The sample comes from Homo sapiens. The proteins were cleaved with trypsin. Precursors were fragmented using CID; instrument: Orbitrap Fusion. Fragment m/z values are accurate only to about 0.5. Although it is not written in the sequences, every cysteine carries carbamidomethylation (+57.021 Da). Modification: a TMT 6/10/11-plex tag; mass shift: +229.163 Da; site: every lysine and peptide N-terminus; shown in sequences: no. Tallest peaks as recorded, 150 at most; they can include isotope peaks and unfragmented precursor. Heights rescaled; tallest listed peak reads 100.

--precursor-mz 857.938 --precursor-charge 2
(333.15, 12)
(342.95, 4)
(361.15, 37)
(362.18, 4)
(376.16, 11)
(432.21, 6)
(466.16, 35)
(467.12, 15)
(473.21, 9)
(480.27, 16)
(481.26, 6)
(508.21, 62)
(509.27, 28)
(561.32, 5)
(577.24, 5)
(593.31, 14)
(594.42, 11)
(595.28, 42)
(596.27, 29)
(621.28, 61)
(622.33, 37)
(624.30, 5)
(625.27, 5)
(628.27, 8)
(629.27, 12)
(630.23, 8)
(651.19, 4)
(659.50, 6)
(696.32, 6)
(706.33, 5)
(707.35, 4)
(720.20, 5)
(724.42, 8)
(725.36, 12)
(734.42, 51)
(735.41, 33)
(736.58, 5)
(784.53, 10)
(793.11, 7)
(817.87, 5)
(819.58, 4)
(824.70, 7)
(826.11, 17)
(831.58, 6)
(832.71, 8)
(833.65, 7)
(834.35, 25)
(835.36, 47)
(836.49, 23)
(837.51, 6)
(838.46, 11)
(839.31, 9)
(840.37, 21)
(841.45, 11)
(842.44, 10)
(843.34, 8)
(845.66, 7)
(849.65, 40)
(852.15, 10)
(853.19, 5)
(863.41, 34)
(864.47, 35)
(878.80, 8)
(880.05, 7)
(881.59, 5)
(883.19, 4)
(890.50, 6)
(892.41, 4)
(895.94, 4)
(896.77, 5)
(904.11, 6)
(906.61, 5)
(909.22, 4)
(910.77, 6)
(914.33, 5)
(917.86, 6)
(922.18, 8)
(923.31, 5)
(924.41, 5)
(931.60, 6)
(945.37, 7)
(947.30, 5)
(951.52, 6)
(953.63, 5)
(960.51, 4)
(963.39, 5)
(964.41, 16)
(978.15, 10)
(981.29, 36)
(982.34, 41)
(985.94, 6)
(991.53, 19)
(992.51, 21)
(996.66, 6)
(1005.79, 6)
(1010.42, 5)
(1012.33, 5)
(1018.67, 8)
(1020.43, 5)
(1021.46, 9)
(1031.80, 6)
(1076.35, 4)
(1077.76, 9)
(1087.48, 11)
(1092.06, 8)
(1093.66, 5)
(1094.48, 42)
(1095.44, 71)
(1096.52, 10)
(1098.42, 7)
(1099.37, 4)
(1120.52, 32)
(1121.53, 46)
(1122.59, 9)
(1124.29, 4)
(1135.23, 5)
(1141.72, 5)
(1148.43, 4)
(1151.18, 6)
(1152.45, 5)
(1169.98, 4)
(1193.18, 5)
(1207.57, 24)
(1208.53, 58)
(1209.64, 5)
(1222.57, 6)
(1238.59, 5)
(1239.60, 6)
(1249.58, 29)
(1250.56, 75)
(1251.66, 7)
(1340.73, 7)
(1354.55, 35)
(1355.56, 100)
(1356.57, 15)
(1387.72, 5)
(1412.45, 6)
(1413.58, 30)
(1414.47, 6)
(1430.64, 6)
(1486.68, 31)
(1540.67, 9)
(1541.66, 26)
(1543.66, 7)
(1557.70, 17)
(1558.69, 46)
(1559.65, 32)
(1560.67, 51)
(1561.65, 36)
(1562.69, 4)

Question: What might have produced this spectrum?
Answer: MFILEQEEYQR
Reliability: 99%

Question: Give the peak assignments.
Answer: 508.21 (b2) | 621.28 (b3) | 734.42 (b4) | 595.28 (y4) | 1094.48 (y8) | 361.15 (b1) | 981.29 (y7) | 1354.55 (y10) | 466.16 (y3) | 863.41 (b5) | 1120.52 (b7) | 1249.58 (b8) | 509.27 (b2 isotope) | 834.35 (y6-H2O) | 1207.57 (y9) | 991.53 (b6) | 480.27 (a2) | 964.41 (y7-NH3) | 467.12 (y3 isotope) | 593.31 (a3) | 333.15 (a1) | 1540.67 (b10) | 577.24 (y4-H2O) | 1076.35 (y8-H2O) | 362.18 (b1 isotope)

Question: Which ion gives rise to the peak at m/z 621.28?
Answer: The m/z 621.28 peak is b3, meaning the first 3 residues (MFI), charge 1+.